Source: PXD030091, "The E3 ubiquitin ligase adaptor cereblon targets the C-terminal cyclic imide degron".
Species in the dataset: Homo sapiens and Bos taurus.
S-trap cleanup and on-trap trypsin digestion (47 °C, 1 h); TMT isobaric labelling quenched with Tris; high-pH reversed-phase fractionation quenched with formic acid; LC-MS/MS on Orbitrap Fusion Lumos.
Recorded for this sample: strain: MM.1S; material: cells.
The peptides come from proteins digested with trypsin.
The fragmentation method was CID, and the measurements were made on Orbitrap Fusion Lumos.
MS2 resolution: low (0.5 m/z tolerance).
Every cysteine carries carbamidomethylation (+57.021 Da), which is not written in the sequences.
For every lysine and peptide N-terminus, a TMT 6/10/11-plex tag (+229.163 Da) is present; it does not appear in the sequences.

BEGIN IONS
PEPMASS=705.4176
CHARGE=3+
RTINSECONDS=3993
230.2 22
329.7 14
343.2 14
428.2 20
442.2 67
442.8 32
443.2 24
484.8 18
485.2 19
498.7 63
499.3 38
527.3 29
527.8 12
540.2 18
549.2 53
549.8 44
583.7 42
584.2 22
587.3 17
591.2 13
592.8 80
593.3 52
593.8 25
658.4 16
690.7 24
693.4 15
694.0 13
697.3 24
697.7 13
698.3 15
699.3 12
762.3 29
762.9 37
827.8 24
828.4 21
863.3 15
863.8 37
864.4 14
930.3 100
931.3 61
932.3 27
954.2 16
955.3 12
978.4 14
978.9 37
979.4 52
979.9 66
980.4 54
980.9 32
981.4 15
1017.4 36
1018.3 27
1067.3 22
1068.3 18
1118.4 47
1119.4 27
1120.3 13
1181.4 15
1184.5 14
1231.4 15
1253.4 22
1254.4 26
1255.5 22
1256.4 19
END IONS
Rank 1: KAPQLTSPELMALTR [99%]
Mods: only the fixed ones
Formula: C88[13C]8H166N22[15N]2O26S
Theoretical neutral mass: 2113.2335 Da
Precursor error: -1.2 ppm
From protein: Alpha-fetoprotein (AFP, Q3SZ57)
Position in protein: 439-453
Taxon: Bos taurus
Order not shown by the fragments: P3-Q4, P8-L10, L13-R15
Marked peaks:
329.7: b2^2+
442.2: b4^2+
498.7: b5^2+
549.2: b6^2+
583.7: b7-18^2+
587.3: b1
591.2: y5
592.8: b7^2+
658.4: b2
762.9: b10^2+
827.8: b11^2+
863.8: b12^2+
930.3: y8
931.3: y8 iso1
1017.4: y9
1018.3: y9 iso1
1118.4: y10
1119.4: y10 iso1
1184.5: b7
1231.4: y11